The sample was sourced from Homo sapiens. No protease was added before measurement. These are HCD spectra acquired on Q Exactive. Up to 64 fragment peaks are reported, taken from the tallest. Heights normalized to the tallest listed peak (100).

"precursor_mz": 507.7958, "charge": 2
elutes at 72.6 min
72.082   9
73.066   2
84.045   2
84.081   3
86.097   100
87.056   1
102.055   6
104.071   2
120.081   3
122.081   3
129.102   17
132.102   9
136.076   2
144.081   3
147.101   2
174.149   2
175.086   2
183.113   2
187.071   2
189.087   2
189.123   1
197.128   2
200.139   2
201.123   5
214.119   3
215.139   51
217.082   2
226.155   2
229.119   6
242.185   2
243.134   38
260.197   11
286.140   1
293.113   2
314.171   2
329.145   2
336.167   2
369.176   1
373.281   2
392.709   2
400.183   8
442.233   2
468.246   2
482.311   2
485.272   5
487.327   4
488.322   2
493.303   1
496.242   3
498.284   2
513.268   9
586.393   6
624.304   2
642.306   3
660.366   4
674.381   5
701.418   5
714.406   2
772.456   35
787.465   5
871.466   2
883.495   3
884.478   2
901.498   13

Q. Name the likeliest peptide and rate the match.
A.
1. LEADVNIKL, probability 99%

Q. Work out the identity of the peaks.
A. 132.102 y1; 260.197 y2; 373.281 y3; 487.327 y4; 586.393 y5; 701.418 y6; 772.456 y7; 901.498 y8; 243.134 b2; 314.171 b3; 642.306 b6; 883.495 b8; 242.185 y2-H2O; 884.478 y8-NH3; 624.304 b6-H2O; 215.139 a2; 187.071 int(AD); 214.119 int(VN); 286.140 int(ADV); 329.145 int(DVN); 400.183 int(ADVN); 442.233 int(DVNI); 72.082 imm. V; 84.045 imm. E-H2O; 84.081 imm. K-NH3; 86.097 imm. L/I; 87.056 imm. N; 102.055 imm. E

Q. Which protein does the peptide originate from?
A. Signal recognition particle subunit SRP54 (SRP54, P61011), residues 40 to 48.